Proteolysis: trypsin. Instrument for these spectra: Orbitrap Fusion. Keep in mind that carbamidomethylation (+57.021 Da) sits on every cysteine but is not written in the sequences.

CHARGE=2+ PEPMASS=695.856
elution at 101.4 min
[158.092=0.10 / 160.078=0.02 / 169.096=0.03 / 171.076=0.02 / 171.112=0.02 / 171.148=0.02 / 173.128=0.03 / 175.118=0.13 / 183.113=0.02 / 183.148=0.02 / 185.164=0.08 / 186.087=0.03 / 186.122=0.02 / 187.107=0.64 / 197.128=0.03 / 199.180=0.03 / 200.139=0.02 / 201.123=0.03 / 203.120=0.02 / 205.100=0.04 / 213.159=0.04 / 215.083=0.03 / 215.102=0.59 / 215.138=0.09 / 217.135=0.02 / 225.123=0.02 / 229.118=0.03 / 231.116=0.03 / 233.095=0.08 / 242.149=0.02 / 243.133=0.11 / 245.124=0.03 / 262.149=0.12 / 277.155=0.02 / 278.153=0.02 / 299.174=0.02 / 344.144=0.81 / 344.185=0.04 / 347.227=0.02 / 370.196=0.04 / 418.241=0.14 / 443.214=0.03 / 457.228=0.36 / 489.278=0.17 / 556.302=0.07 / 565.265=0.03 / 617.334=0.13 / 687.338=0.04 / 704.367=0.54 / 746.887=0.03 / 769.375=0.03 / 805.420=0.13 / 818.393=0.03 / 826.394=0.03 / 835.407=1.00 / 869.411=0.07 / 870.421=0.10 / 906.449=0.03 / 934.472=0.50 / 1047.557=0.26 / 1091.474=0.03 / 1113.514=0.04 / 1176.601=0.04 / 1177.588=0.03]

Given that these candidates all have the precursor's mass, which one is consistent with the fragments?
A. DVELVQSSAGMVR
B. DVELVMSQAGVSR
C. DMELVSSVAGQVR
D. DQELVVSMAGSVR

B, peptide DVELVMSQAGVSR.

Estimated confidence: confident, 99%
Fragment assignments: 835.407 -> y8 | 344.144 -> b3 | 187.107 -> a2 | 215.102 -> b2 | 704.367 -> y7 | 934.472 -> y9 | 457.228 -> b4 | 1047.557 -> y10 | 489.278 -> y5 | 418.241 -> y4 | 175.118 -> y1 | 617.334 -> y6 | 262.149 -> y2 | 243.133 -> EL internal | 158.092 -> y1-NH3 | 215.138 -> EL-CO internal | 185.164 -> LV-CO internal | 556.302 -> b5 | 1176.601 -> y11 | 687.338 -> b6 | 213.159 -> LV internal | 229.118 -> VE internal | 201.123 -> VE-CO internal | 245.124 -> y2-NH3 | 231.116 -> VM internal | 225.123 -> EL-H2O internal | 203.120 -> VM-CO internal